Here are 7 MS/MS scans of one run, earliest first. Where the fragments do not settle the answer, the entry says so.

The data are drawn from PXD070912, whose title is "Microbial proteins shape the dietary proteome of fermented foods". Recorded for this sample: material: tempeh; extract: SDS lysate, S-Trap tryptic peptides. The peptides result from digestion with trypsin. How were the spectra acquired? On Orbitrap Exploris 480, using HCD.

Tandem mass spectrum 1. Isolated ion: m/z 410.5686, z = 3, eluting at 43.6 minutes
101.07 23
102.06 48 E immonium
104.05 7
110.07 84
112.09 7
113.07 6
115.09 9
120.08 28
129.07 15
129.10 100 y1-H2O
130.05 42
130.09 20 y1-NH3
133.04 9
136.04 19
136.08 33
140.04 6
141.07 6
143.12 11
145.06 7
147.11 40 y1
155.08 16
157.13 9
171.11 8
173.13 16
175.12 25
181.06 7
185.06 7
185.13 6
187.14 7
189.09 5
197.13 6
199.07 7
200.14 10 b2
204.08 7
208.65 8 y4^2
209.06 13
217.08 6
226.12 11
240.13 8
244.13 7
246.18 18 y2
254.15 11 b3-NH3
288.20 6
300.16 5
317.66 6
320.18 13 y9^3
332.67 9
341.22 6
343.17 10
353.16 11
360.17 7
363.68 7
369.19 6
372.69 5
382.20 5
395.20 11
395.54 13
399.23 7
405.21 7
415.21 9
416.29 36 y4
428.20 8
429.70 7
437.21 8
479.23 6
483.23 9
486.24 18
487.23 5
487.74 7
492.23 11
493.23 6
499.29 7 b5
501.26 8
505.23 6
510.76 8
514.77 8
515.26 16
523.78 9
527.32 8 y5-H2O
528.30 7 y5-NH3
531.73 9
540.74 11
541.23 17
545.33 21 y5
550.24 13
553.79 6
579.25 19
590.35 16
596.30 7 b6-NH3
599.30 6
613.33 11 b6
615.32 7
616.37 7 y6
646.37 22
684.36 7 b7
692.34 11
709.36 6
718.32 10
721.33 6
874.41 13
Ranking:
  AKAIDNAEGLVK isolated at M+1 (very high)
Chemical formula: C53H93N15O18
Theoretical neutral mass: 1227.6823 Da
Cleavages seen: 8 of 11
Precursor neutral mass: 1228.684 Da (M+1 peak)
Residues whose order the peaks leave open: A1-K2, I4-D5, G9-L10

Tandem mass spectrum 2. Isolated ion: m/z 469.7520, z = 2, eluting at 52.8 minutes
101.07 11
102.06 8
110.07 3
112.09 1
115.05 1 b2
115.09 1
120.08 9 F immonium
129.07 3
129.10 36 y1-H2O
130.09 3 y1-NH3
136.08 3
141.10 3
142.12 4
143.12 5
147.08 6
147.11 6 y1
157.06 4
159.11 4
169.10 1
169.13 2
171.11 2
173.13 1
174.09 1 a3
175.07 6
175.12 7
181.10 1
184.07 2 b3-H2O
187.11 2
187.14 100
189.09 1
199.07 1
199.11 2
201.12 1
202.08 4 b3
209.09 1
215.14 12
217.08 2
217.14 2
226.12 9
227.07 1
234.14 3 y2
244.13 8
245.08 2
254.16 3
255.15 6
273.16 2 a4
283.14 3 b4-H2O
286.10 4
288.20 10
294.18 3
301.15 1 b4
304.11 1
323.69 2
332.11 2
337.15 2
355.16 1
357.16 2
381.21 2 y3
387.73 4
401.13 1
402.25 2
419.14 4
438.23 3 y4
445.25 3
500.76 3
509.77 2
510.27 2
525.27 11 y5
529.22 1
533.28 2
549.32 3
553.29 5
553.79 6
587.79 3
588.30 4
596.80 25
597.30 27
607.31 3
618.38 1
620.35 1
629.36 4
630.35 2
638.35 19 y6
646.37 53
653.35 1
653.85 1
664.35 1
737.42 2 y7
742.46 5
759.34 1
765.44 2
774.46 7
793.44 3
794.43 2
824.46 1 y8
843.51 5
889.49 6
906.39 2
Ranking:
  GGSVLSGFSK (high)
Chemical formula: C41H67N11O14
Theoretical neutral mass: 937.4869 Da
Cleavages seen: 8 of 9
Precursor neutral mass: 937.489 Da
Residues whose order the peaks leave open: none

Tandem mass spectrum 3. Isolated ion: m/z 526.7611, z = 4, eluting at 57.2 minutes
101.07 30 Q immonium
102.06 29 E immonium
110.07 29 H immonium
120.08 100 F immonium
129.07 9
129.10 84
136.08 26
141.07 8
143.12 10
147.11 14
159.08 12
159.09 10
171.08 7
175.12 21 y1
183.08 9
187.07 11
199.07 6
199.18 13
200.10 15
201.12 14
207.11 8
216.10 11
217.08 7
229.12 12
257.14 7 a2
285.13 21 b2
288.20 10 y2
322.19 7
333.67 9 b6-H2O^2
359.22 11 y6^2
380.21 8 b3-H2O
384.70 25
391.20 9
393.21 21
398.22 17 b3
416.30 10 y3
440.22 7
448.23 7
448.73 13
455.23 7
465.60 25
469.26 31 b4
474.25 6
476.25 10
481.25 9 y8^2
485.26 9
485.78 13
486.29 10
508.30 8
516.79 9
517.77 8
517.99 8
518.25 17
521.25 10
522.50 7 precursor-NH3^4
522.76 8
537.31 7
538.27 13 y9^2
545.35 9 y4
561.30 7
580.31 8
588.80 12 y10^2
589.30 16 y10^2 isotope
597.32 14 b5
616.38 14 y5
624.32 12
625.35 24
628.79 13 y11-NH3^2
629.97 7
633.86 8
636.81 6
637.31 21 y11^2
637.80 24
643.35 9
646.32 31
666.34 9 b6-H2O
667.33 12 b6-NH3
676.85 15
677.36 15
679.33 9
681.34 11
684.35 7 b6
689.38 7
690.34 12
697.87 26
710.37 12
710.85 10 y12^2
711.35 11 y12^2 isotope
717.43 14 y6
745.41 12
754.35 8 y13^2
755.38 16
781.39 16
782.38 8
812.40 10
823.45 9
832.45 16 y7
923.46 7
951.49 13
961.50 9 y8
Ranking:
  HFLAQSFN(-17.03)TNEDTAEKLR (moderate)
Precursor neutral mass: 2103.015 Da

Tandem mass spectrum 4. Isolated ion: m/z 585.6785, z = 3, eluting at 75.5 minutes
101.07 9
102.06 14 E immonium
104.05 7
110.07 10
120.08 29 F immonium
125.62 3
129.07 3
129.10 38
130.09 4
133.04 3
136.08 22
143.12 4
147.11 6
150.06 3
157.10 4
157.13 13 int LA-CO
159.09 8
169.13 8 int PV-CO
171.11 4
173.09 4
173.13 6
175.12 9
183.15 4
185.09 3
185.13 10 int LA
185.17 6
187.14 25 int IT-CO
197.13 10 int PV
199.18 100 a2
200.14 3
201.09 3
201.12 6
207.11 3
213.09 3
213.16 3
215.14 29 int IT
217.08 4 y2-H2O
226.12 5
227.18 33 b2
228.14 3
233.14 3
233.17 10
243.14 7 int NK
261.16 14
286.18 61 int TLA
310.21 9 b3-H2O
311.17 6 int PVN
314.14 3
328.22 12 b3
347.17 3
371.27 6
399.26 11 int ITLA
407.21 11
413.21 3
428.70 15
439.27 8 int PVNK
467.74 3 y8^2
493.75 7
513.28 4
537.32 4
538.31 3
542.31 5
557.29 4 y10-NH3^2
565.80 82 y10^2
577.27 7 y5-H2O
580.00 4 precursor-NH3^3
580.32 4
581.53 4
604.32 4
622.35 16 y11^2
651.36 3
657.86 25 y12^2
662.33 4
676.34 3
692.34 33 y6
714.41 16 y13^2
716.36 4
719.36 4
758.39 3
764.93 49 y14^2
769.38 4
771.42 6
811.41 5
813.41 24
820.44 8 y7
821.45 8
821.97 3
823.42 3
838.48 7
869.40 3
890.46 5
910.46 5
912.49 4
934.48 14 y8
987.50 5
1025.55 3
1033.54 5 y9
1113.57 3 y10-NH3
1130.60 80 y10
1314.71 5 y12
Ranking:
  LITLAIPVNKPGRFES (very high)
Chemical formula: C81H135N21O22
Theoretical neutral mass: 1754.0091 Da
Cleavages seen: 9 of 15
Precursor neutral mass: 1754.014 Da
Residues whose order the peaks leave open: P11-S16

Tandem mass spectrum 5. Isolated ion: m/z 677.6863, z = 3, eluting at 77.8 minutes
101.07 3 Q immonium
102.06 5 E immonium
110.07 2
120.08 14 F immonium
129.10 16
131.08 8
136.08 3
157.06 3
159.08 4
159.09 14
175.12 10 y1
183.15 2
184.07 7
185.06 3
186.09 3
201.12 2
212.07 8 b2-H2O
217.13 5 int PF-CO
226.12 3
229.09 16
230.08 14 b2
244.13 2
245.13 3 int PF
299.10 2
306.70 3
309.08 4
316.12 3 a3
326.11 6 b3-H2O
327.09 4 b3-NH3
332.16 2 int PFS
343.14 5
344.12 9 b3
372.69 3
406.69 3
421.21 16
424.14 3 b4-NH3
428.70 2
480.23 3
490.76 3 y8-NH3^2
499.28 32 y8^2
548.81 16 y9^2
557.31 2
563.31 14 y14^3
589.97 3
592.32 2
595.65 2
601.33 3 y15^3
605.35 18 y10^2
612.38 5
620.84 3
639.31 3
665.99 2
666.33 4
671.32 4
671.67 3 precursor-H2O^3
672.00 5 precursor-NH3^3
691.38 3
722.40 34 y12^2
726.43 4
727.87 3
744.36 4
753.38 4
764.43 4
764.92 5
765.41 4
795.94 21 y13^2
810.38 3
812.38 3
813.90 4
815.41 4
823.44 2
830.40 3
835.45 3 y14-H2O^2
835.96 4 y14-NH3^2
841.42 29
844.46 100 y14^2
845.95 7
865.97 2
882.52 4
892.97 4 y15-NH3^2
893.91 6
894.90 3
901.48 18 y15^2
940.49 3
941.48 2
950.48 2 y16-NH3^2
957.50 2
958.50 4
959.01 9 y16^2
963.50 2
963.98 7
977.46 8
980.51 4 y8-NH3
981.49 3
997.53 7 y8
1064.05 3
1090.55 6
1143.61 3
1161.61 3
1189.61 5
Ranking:
  NN(+0.98)NPFSFLVPPKESQRR (moderate)
  N(+0.98)NNPFSFLVPPKESQRR (very low)
Localization is not certain.
Precursor neutral mass: 2030.037 Da

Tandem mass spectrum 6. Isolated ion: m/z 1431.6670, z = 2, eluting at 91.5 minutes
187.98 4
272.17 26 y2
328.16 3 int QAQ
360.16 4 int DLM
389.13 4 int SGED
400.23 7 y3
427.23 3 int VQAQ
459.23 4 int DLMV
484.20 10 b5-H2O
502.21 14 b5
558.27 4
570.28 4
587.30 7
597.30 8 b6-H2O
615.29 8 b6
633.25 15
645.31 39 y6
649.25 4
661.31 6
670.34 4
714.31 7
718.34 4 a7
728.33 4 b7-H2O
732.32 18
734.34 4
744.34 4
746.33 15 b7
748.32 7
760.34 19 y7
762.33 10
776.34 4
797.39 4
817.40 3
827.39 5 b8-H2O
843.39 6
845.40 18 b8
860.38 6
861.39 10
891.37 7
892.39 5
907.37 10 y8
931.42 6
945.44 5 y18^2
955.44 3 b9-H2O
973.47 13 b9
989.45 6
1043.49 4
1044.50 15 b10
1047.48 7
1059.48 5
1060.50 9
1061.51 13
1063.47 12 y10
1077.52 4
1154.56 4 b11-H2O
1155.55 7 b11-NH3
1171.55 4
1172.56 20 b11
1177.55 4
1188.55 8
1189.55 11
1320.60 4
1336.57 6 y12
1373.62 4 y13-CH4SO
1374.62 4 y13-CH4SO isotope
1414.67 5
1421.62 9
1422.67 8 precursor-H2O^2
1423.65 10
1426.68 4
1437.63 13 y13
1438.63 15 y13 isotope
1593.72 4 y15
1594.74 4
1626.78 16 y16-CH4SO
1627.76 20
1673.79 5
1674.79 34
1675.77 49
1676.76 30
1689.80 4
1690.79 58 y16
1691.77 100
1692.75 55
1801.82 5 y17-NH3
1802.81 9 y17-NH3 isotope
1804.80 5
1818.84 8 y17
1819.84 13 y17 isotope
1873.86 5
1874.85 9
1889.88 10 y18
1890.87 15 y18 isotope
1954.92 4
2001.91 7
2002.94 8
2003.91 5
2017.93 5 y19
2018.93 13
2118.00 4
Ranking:
  ISGEDLMVQAQPGVTC(+57.02)LGVM(+15.99)N(+0.98)GGMQPR (very high)
Chemical formula: C117H196N34O41S4
Theoretical neutral mass: 2861.3180 Da
Cleavages seen: 16 of 26
Precursor neutral mass: 2861.319 Da
Residues whose order the peaks leave open: I1-D5, G13-V14, C16-L17, G18-V19, G22-M24, P26-R27

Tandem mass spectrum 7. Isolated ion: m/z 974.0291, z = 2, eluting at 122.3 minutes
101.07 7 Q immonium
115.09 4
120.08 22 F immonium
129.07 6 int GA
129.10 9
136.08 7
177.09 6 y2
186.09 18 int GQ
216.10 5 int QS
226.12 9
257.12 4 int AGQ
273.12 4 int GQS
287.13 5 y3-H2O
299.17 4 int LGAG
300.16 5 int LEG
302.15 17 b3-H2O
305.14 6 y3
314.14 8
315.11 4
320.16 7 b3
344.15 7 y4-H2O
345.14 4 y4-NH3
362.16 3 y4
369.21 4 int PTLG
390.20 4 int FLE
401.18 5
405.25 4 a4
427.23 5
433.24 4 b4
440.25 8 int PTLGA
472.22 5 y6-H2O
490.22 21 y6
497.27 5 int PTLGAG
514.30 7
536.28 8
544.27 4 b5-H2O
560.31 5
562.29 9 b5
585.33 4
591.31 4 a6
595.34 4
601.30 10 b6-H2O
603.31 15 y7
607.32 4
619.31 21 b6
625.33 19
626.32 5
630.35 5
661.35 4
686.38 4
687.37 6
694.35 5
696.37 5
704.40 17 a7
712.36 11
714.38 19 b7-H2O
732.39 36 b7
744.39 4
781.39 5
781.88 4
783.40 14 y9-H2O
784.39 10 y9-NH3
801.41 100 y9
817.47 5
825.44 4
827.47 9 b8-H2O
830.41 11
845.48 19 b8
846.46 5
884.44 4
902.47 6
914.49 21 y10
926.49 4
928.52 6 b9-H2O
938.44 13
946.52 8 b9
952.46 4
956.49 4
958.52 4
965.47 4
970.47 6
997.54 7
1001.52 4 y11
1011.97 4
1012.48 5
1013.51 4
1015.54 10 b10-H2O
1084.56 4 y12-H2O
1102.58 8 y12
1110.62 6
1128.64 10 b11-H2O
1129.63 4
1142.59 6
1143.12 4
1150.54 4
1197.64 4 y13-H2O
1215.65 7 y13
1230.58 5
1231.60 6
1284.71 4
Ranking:
  ATFLEGIITSLPTLGAGQSA (very high)
Chemical formula: C87H143N21O29
Theoretical neutral mass: 1946.0361 Da
Cleavages seen: 14 of 19
Precursor neutral mass: 1946.044 Da
Residues whose order the peaks leave open: A1-F3, P12-T13, G15-A16, S19-A20